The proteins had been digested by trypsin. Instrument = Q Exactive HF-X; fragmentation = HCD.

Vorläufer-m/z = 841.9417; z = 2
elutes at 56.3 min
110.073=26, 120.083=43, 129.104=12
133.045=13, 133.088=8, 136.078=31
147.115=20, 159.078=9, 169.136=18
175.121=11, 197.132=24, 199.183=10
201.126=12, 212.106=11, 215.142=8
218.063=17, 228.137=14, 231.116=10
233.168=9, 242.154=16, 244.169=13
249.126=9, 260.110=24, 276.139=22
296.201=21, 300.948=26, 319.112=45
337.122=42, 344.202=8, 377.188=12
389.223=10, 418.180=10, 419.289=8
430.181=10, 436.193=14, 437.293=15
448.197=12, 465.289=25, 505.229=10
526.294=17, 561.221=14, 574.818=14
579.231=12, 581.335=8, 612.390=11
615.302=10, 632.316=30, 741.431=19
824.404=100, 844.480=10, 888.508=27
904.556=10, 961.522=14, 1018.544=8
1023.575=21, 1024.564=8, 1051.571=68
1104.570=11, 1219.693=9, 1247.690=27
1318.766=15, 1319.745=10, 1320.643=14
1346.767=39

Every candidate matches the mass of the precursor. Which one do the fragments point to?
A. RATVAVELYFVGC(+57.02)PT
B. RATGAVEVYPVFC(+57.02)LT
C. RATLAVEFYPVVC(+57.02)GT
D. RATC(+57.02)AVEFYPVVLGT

The answer is C. The counts of b and y ions that match are 0 for A, 0 for B, 10 for C and 0 for D.

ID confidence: secure
Peak identities: 1051.57 [b9], 319.11 [y3-H2O], 120.08 [imm. F], 337.12 [y3], 1346.77 [b12], 136.08 [imm. Y], 632.32 [y6], 888.51 [b8], 1247.69 [b11], 296.20 [internal PVV], 1023.58 [a9], 741.43 [b7], 526.29 [b9 2+], 1318.77 [a12], 574.82 [b10 2+], 436.19 [y4], 133.05 [imm. C(cam)], 612.39 [b6], 418.18 [y4-H2O], 159.08 [y2-H2O], 1219.69 [a11]